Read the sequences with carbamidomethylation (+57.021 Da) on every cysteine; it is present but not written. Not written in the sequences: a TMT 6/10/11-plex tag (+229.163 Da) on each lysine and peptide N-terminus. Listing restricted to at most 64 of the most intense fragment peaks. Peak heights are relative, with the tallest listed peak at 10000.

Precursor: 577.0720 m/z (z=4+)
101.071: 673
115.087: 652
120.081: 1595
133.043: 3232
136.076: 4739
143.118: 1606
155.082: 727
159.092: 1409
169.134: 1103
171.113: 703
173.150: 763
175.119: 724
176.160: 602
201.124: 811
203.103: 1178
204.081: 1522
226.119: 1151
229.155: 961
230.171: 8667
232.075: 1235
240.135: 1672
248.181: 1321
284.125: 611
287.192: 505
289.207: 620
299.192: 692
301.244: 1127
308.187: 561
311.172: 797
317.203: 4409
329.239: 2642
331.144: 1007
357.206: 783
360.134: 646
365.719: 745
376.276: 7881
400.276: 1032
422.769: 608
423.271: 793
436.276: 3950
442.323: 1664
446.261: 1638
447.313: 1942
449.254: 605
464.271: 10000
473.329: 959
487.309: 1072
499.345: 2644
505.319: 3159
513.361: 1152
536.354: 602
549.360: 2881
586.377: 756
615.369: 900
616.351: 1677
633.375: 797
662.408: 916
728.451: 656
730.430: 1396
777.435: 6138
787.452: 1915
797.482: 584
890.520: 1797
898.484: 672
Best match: VLGYDLVGLCAQGPQEK
Est. probability: 0.99
Formula: C97[13C]8H171N23[15N]2O30S
Calculated monoisotopic mass: 2304.2553 Da
Precursor error: +1.5 ppm
Share of listed intensity explained: 51%
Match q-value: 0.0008
Peak identities: 101.071 (Imm-Q) | 133.043 (Imm-C(cam)) | 136.076 (Imm-Y) | 230.171 (cleaved tag) | 301.244 (a1) | 308.187 (y3-H2O(2+)) | 329.239 (b1) | 331.144 (int GLC) | 357.206 (y4-NH3(2+)) | 360.134 (int CAQ) | 365.719 (y4(2+)) | 376.276 (y1) | 442.323 (b2) | 449.254 (y6-H2O(2+)) | 487.309 (y2-H2O) | 499.345 (b3) | 505.319 (y2) | 615.369 (y3-H2O) | 616.351 (y3-NH3) | 633.375 (y3) | 662.408 (b4) | 730.430 (y4) | 777.435 (b5) | 787.452 (y5) | 890.520 (b6) | 898.484 (y6-NH3)

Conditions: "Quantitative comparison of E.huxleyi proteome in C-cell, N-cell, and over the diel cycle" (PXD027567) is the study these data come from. Taxon: Emiliania huxleyi. Proteins were cut into peptides with trypsin. Instrument: Q Exactive HF (fragmentation by HCD).